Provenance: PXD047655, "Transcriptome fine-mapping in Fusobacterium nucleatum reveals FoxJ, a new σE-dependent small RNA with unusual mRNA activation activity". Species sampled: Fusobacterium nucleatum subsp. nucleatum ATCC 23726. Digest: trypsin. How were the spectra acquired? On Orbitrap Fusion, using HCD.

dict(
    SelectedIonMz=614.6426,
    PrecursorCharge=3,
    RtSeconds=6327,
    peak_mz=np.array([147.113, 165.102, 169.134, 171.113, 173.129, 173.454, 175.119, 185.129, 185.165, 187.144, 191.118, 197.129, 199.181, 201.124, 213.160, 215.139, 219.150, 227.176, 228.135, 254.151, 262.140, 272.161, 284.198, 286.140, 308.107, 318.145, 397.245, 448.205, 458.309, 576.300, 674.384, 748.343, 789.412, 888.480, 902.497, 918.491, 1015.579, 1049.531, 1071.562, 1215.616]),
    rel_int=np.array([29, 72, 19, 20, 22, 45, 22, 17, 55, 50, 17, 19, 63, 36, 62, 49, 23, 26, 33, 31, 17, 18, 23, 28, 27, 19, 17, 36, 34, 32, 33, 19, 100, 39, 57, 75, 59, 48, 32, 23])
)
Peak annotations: 147.11 = y(1)+, 262.14 = y(2)+, 308.11 = b(2)+, 448.21 = y(4)+, 576.30 = y(5)+, 918.49 = y(9)+, 1049.53 = y(10)+
Suggested sequence: FC(cam)TLASLMGATLKGEDK (prob. 90%)
PTMs: carbamidomethylation on C2
Molecular formula: C79H132N20O26S2
Precursor error: -0.2 ppm
Intensity explained: 18%
Cleavages seen: 7 of 16
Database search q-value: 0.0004
Neutral mass: 1840.906 Da
Likely co-fragmented peptide: VLLIDTDIGLR, 2+, precursor 614.37. Ions: 175.12 = y(1)+, 213.16 = b(2)+, 458.31 = y(4)+, 674.38 = y(6)+, 789.41 = y(7)+, 902.50 = y(8)+, 1015.58 = y(9)+